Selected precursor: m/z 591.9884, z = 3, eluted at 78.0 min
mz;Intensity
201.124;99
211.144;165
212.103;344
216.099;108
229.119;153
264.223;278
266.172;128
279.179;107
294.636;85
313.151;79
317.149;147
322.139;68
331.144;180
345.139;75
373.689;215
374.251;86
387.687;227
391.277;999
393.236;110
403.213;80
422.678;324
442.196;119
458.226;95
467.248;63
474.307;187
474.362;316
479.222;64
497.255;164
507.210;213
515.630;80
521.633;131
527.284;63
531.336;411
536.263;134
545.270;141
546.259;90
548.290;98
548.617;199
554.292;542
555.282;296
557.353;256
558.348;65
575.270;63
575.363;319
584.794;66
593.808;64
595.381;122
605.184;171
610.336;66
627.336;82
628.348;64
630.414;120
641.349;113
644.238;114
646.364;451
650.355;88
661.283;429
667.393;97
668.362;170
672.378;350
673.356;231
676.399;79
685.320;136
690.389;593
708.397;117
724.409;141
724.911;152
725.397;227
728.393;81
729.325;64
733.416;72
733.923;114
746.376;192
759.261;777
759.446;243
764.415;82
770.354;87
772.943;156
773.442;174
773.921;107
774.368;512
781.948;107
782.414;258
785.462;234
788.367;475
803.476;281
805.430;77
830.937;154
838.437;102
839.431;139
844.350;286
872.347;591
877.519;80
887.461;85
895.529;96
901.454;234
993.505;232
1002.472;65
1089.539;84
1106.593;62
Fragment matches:
* 211.144 = b2
* 264.223 = y2
* 474.362 = y4
* 497.255 = y8++
* 527.284 = a5
* 554.292 = y14+++
* 555.282 = b5
* 610.336 = y10++
* 630.414 = y6-H3PO4
* 641.349 = y5
* 650.355 = b6-H2O
* 668.362 = b6
* 676.399 = y12-H3PO4++
* 725.397 = y12++
* 728.393 = y6
* 733.416 = y13-H3PO4++
* 733.923 = y13-H3PO4++ iso1
* 764.415 = b7-NH3
* 781.948 = y14-H3PO4++
* 782.414 = y13++
* 830.937 = y14++
* 838.437 = y7-H2O
* 839.431 = y7-NH3
* 895.529 = y8-H3PO4
* 993.505 = y8
* 1106.593 = y9
Best match: IPNTELIHQSS(+79.97)PLLK(+4.03) [0.95] or IPNTELIHQS(+79.97)SPLLK(+4.03) [0.05]
Modifications: phosphorylation on S11 and a SILAC label on K15
Molecular formula: C76H125[2H]4N20O26P
Theoretical neutral mass: 1772.9376 Da
Protein's organism: Homo sapiens
Measured neutral mass: 1772.943 Da

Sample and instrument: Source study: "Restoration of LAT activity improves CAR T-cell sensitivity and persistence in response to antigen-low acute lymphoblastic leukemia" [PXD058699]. The biological material was derived from Homo sapiens. Sample conditions: strain: Jurkat (CD22BBz CAR clone) co-incubated with NALM6; material: cells; time: 15 min co-incubation; extract: phosphopeptides (TiO2 and Fe-NTA enrichment); fraction: high pH fraction 11. Protein digestion was performed with trypsin. Acquisition: HCD on Q Exactive HF-X.